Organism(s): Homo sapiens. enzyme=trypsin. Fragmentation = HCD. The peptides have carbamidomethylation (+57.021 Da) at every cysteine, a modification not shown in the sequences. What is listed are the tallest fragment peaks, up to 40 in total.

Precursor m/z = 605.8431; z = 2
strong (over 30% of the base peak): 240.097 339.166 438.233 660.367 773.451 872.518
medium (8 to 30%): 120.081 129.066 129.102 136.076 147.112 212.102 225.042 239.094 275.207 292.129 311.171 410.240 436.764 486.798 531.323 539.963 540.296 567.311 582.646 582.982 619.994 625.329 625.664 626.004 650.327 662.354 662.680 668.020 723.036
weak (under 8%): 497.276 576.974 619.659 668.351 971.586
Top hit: [-17.0265]-QQVVLENAAKK [0.99]
Modified residues: cyclisation to pyroglutamate on the N-terminus
Chemical formula: C53H91N15O17
Monoisotopic mass: 1209.6717 Da
Precursor error: -0.1 ppm
Matched intensity: 67%
Cleavages seen: 7 of 10
Protein match: Exosome complex component 10 (EXOSC10, Q01780)
Position in protein: 769-779
Precursor neutral mass: 1209.672 Da
Peak identities:
* 129.102 = y1-18
* 147.112 = y1
* 212.102 = a2
* 240.097 = b2
* 275.207 = y2
* 311.171 = a3
* 339.166 = b3
* 410.240 = a4
* 436.764 = y8^2+
* 438.233 = b4
* 531.323 = y5
* 660.367 = y6
* 662.354 = b6-18
* 773.451 = y7
* 872.518 = y8
* 971.586 = y9